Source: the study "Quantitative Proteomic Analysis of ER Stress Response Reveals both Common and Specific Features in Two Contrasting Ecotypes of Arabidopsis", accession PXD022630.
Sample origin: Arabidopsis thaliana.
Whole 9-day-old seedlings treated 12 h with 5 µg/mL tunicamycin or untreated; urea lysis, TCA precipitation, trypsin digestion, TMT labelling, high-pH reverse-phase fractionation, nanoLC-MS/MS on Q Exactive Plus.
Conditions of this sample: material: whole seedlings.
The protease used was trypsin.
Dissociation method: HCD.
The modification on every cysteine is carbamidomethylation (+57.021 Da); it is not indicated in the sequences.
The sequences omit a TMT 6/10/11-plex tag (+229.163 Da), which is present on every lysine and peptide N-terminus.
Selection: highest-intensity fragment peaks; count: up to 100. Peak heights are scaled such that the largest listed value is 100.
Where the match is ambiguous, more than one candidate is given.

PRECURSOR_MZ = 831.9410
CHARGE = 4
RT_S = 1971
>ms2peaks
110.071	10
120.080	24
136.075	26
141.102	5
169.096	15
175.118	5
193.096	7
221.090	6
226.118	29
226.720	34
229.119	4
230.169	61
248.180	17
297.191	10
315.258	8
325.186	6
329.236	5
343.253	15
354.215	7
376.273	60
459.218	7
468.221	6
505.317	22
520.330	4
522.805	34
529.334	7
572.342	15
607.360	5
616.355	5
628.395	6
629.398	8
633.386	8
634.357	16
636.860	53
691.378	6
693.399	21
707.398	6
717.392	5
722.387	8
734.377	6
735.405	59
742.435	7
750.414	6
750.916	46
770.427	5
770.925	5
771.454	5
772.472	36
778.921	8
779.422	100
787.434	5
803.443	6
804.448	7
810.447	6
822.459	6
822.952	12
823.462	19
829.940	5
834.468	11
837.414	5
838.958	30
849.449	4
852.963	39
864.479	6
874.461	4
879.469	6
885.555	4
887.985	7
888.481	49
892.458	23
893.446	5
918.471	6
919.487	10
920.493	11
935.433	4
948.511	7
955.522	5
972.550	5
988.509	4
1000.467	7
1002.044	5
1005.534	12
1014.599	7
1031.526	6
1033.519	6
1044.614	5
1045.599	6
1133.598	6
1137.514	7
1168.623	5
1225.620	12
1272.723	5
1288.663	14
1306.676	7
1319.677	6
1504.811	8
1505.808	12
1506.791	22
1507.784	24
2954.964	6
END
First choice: KEVNDVELDGFAPAGVGYGNVTEEK, almost certain
Precursor error: -4.4 ppm; Matched intensity: 58%; Measured neutral mass: 3323.735 Da; Residues the ladder does not order: K1-D5, P13-V16
Assignments:
| m/z | ion |
|---|---|
| 120.08 | F immonium |
| 136.08 | Y immonium |
| 141.10 | internal AP-28 |
| 169.10 | internal AP |
| 193.10 | internal GY-28 |
| 221.09 | internal GY |
| 226.12 | internal PAG |
| 229.12 | internal EV |
| 230.17 | tag ion |
| 325.19 | internal PAGV |
| 376.27 | y1 |
| 505.32 | y2 |
| 522.81 | b5^2 |
| 572.34 | b6^2 |
| 616.36 | y3-18 |
| 634.36 | y3 |
| 636.86 | b7^2 |
| 693.40 | b8^2 |
| 717.39 | y4-18 |
| 735.41 | y4 |
| 750.92 | b9^2 |
| 770.43 | b10-18^2 |
| 770.93 | b10-17^2 |
| 779.42 | b10^2 |
| 834.47 | y5 |
| 852.96 | b11^2 |
| 879.47 | b12-18^2 |
| 888.48 | b12^2 |
| 948.51 | y6 |
| 988.51 | y7-17 |
| 1005.53 | y7 |
| 1044.61 | b5 |
| 1168.62 | y8 |
| 1225.62 | y9 |
| 1272.72 | b7 |
| 1306.68 | y10-18 |